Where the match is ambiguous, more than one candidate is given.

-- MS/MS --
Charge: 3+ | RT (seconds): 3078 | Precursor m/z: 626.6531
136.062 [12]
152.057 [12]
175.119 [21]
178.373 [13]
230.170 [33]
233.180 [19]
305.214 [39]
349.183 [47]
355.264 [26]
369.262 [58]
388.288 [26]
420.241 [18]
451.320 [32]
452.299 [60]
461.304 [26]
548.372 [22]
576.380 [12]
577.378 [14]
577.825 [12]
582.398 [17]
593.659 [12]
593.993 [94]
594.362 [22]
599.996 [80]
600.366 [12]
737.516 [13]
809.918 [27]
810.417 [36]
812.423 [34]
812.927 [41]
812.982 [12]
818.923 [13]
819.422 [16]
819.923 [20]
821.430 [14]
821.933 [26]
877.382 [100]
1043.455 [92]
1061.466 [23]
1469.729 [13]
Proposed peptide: (tmtpro)-K(tmtpro)PS(ph)PGMQDSSR
Match probability: 90%
Other contenders: none
Modifications: a TMTpro tag on the N-terminus, a TMTpro tag on K1 and phosphorylation on S3; Chemical formula: C63[13C]14H131N18[15N]4O27PS; Calculated mass: 1876.9363 Da; Precursor error: +0.6 ppm; Matched intensity: 43%; Protein's organism: Mus musculus; Neutral mass: 1876.937 Da; Residues whose order the peaks leave open: P2-S3, P4-D8
Marked peaks: y1 (175.119); y3 (349.183); y8 (877.382); b1 (737.516); b1^2 (369.262); y10-H3PO4 (1043.455); b3-H3PO4^2 (452.299); precursor-H3PO4^3 (593.993); cleaved tag (305.214)

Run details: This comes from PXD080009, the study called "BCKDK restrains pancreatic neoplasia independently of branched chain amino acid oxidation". The origin of the sample is Mus musculus. Sample conditions: material: pancreas tissue; extract: phosphopeptide enrichment (Fe-NTA). Cleaved with trypsin. Acquisition: HCD on Orbitrap Fusion Lumos.